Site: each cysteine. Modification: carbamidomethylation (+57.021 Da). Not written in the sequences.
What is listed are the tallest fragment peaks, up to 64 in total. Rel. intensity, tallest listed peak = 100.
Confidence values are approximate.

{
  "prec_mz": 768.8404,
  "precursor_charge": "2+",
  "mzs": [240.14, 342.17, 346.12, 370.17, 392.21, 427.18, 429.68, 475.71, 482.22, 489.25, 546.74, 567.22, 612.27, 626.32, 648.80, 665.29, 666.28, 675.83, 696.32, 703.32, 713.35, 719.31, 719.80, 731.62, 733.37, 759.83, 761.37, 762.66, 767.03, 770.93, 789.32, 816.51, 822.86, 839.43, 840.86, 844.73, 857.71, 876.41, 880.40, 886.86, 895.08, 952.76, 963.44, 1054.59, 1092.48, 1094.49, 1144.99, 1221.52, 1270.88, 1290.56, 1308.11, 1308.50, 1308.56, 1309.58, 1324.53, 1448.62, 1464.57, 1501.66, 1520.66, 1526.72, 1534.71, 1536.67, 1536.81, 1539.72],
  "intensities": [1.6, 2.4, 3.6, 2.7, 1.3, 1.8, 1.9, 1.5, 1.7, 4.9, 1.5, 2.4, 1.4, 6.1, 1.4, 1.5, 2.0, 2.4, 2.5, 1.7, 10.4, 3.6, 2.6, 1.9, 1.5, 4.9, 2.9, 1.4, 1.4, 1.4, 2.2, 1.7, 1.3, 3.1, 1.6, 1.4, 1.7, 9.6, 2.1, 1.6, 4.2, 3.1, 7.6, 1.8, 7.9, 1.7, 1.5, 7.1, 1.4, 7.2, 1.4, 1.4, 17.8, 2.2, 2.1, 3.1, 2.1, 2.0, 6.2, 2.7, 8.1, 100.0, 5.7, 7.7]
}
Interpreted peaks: 489.25 -> y3 +WQR, 626.32 -> y4 +H, 713.35 -> y5 +S, 876.41 -> y6 +Y, 963.44 -> y7 +S, 482.22 -> y7²⁺, 1092.48 -> y8 +E, 546.74 -> y8²⁺, 1221.52 -> y9 +E, 1308.56 -> y10 +S, 719.31 -> y11²⁺ +E, 696.32 -> y5-NH3, 1290.56 -> y10-H2O, 427.18 -> b4-H2O, 759.83 -> precursor-H2O²⁺, 1536.67 -> precursor, 346.12 -> ESE internal
Assignment: VESEESYSHWQR
Conf.: 0.99
PTMs: none
Chemical formula: C66H93N19O24
Share of listed intensity explained: 64%
Backbone bonds with an ion: 9 of 11
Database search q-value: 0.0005
Source protein: Sulfite oxidase, mitochondrial (Suox, Q8R086)
Protein's organism: Mus musculus

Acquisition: Organism(s): Mus musculus. Protein cleavage by trypsin. MS instrument: timsTOF Pro. The peak lists were processed by MaxQuant, which moves fragments of known charge to their 1+ m/z.